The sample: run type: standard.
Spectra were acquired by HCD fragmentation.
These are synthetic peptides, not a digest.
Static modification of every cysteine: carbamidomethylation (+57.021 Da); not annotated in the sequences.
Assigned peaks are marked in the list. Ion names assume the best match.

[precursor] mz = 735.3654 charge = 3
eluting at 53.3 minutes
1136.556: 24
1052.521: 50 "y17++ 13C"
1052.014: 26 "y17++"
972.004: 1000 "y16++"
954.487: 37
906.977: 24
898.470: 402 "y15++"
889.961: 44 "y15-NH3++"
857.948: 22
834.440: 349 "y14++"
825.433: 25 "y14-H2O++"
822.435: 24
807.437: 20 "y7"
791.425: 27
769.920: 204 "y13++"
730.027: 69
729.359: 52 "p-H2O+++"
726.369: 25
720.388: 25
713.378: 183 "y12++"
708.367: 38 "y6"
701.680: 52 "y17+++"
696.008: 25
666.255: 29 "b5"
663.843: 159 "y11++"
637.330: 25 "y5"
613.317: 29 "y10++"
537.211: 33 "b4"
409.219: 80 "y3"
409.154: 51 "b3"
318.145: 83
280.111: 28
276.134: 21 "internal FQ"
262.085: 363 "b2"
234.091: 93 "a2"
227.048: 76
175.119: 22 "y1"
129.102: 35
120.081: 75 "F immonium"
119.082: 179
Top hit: TCFQELVTFRDVAIDFSR (99%)
Mods: only the fixed ones | Formula: C98H150N26O30S | Monoisotopic mass: 2203.0732 Da | Precursor mass error: +0.5 ppm | Backbone bonds with an ion: 13 of 17 | Measured neutral mass: 2203.074 Da